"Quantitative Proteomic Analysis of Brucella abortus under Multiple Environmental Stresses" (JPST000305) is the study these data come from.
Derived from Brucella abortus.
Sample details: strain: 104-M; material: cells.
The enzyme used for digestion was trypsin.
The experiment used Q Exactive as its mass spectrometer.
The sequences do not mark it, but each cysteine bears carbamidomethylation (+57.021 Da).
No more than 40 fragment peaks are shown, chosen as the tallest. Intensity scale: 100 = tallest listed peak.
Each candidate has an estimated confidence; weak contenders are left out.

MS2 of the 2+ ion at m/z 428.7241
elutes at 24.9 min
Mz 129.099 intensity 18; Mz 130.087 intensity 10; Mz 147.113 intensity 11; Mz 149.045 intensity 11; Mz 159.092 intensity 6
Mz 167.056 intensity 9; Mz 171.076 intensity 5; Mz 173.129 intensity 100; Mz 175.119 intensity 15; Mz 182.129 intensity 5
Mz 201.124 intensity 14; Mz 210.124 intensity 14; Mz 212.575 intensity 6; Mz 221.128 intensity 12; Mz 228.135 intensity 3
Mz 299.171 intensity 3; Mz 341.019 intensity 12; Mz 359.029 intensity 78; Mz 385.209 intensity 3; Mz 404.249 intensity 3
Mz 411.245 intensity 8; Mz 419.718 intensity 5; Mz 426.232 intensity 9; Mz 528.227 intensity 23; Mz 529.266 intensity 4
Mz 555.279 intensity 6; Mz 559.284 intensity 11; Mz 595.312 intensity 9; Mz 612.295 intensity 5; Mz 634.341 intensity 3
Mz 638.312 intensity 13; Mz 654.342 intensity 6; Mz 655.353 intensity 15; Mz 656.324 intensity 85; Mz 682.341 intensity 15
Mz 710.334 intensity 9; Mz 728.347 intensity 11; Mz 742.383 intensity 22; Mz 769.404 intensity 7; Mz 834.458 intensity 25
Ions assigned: y1 +K at 147.113 | y4 +GLS at 404.249 | y5 +E[Cation:Na] at 555.279 | y6 +T at 656.324 | y7 +L at 769.404 | y7++ at 385.209 | b2 +SL at 201.124 | b7 at 710.334 | y1-NH3 at 130.087 | y6-H2O at 638.312 | a2 at 173.129 | a7 at 682.341 | precursor-H2O++ at 419.718
Assignment: SLTEGLSK, carrying a sodium ion in place of a proton (+21.982 Da) at an undetermined site (probable, 90%)
Protein's organism: Brucella abortus | Neutral mass: 855.434 Da